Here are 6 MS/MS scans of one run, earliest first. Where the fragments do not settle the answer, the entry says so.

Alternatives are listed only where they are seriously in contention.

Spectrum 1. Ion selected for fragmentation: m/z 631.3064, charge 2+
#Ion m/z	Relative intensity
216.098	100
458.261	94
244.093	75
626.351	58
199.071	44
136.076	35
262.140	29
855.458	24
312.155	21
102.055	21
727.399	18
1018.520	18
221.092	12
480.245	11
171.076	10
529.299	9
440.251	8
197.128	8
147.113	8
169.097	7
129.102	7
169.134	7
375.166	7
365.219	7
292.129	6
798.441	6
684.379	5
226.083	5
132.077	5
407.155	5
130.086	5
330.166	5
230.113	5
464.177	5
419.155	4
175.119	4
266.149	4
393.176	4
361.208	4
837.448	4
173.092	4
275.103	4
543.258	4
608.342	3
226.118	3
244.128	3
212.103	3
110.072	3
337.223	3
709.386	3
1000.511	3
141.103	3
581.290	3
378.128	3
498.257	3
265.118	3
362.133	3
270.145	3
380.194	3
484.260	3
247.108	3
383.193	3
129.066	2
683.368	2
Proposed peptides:
1) (cam)-GEYGATPAPVDK (medium)
2) GE(cam)YGATPAPVDK (very low)
Ion assignments under the best match: 102.06 immonium E; 129.07 internal GA; 129.10 y1-H2O; 130.09 y1-NH3; 136.08 immonium Y; 141.10 internal PA-CO; 147.11 y1; 169.10 internal PA; 169.13 internal PV-CO; 173.09 internal AT; 197.13 internal PV; 212.10 internal GAT-H2O; 216.10 a2; 221.09 internal YG; 226.08 b2-H2O; 230.11 internal GAT; 244.09 b2; 244.13 y2-H2O; 262.14 y2; 266.15 internal PAP; 270.15 internal ATP; 292.13 internal YGA; 312.16 internal PVD; 361.21 y3; 365.22 internal PAPV; 383.19 internal APVD; 393.18 internal YGAT; 407.16 b3; 440.25 y4-H2O; 458.26 y4; 464.18 b4; 480.25 internal PAPVD; 529.30 y5; 608.34 y6-H2O; 626.35 y6; 709.39 y7-H2O; 727.40 y7; 798.44 y8; 837.45 y9-H2O; 855.46 y9; 1000.51 y10-H2O; 1018.52 y10

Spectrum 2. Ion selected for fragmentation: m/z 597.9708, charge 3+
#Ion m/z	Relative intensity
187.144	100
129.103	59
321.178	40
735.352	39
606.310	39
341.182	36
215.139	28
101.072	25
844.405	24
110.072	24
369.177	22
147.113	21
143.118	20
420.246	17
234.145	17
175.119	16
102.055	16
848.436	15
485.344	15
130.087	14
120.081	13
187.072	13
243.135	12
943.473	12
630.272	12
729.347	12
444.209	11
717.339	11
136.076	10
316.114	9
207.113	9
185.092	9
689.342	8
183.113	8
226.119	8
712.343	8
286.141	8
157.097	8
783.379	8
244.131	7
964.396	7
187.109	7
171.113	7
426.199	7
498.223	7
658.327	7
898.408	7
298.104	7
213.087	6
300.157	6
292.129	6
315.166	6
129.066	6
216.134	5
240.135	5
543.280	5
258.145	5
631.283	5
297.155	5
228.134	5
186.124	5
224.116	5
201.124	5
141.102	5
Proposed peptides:
1) TLADKEADVLEGEVSSK with an M+1 precursor (high)
Monoisotopic mass: 1789.8945 Da
Ion assignments: 102.06 immonium E; 129.10 y1-H2O; 130.09 y1-NH3; 147.11 y1; 187.07 internal AD; 187.11 internal VS; 187.14 a2; 215.14 b2; 216.13 y2-H2O; 234.15 y2; 240.14 internal KE-H2O; 243.14 internal LE; 244.13 internal DK; 258.15 internal KE; 286.14 internal ADV; 298.10 internal EAD-H2O; 300.16 internal LAD; 315.17 internal ADK; 316.11 internal EAD; 321.18 y3; 420.25 y4; 444.21 internal ADKE; 606.31 y6; 717.34 y7-H2O; 735.35 y7; 844.41 b8; 848.44 y8; 943.47 b9

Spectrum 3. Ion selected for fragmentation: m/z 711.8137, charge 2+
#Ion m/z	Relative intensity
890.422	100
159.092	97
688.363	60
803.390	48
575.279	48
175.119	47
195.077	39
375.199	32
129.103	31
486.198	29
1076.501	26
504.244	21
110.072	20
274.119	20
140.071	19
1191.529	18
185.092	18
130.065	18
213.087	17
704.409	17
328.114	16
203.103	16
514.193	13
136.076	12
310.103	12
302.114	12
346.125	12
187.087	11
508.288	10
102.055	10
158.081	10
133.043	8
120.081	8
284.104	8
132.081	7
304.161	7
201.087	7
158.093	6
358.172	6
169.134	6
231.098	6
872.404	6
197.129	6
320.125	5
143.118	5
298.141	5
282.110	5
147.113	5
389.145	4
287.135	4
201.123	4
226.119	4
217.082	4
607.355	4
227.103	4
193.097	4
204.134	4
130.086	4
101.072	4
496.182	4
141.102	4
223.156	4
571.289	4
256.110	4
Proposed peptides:
1) ETDWSDLAEAER with an M+1 precursor (high)
Monoisotopic mass: 1420.6107 Da
Ion assignments: 102.06 a1; 158.09 y1-NH3; 159.09 immonium W; 175.12 y1; 201.09 internal AE; 203.10 a2; 213.09 b2-H2O; 217.08 internal TD; 231.10 b2; 256.11 internal WS-H2O; 274.12 internal WS; 287.14 y2-NH3; 302.11 internal DW; 304.16 y2; 328.11 b3-H2O; 346.13 b3; 358.17 y3-NH3; 375.20 y3; 389.15 internal DWS; 504.24 y4; 514.19 b4-H2O; 575.28 y5; 688.36 y6; 803.39 y7; 872.40 y8-H2O; 890.42 y8; 1076.50 y9; 1191.53 y10

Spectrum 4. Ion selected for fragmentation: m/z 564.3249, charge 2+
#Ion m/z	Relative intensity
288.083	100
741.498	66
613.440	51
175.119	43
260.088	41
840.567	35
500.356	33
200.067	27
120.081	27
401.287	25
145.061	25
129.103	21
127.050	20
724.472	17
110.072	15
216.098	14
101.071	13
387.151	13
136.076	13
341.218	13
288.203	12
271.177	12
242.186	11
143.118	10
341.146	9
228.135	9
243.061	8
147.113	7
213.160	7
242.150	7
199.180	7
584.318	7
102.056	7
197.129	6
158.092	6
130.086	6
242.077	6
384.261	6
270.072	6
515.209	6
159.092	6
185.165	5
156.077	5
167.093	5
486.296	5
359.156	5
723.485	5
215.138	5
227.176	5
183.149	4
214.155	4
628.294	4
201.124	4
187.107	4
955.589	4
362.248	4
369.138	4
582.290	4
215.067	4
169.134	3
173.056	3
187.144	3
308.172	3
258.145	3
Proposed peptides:
1) (cam)-DDVQLVIIR (fairly high)
Monoisotopic mass: 1126.6346 Da
Ion assignments: 101.07 immonium Q; 145.06 a1; 158.09 y1-NH3; 173.06 b1; 175.12 y1; 185.17 internal LV-CO; 199.18 internal II-CO; 213.16 internal LV; 214.16 internal QL-CO; 227.18 internal II; 228.14 internal VQ; 242.15 internal QL; 260.09 a2; 270.07 b2-H2O; 271.18 y2-NH3; 288.08 b2; 288.20 y2; 341.22 internal VQL; 359.16 a3; 369.14 b3-H2O; 384.26 y3-NH3; 387.15 b3; 401.29 y3; 500.36 y4; 515.21 b4; 613.44 y5; 628.29 b5; 724.47 y6-NH3; 741.50 y6; 840.57 y7; 955.59 y8

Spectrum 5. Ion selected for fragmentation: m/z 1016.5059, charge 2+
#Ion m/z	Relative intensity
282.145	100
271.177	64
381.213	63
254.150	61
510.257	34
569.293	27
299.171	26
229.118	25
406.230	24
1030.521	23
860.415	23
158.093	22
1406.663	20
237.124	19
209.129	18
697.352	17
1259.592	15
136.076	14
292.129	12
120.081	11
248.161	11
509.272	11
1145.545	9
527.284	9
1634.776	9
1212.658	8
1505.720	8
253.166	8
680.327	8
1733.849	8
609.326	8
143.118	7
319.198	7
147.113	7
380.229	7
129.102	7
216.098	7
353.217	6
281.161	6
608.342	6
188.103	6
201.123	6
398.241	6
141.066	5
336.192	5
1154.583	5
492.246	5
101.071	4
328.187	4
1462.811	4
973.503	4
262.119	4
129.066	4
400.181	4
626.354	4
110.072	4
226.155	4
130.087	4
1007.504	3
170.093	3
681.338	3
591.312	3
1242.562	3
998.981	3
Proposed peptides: unidentified

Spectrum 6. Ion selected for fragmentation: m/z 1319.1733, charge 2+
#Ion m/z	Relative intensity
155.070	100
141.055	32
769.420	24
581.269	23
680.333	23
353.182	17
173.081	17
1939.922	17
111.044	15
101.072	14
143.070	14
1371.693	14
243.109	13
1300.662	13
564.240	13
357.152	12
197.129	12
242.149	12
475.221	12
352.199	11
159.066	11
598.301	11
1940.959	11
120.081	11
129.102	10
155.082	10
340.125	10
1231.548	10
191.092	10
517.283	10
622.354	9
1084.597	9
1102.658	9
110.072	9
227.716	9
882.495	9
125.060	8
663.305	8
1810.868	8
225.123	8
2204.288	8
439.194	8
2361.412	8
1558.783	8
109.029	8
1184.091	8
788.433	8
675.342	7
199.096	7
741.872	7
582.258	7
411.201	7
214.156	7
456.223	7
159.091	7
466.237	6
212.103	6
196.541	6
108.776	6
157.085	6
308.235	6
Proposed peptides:
1) QIQNNVGPDLWADTTTLFTNLFK with an M+1 precursor (fairly high)
Monoisotopic mass: 2635.3282 Da
Ion assignments: 101.07 a1; 120.08 immonium F; 129.10 y1-H2O; 159.09 immonium W; 214.16 a2; 225.12 b2-NH3; 242.15 b2; 352.20 b3-H2O; 353.18 b3-NH3; 357.15 internal QNN; 466.24 b4-H2O; 581.27 b5-NH3; 598.30 b5; 622.35 y5; 680.33 b6-NH3; 769.42 y6; 882.50 y7; 1084.60 y9; 1300.66 y11; 1371.69 y12

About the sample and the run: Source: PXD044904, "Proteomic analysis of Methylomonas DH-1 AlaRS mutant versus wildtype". The biological material was derived from Methylomonas sp. Experimental condition: strain: DH-1; material: cells; medium: nitrate mineral salts medium with 20% methane. Digestion: trypsin. Instrument: Q Exactive Plus, HCD.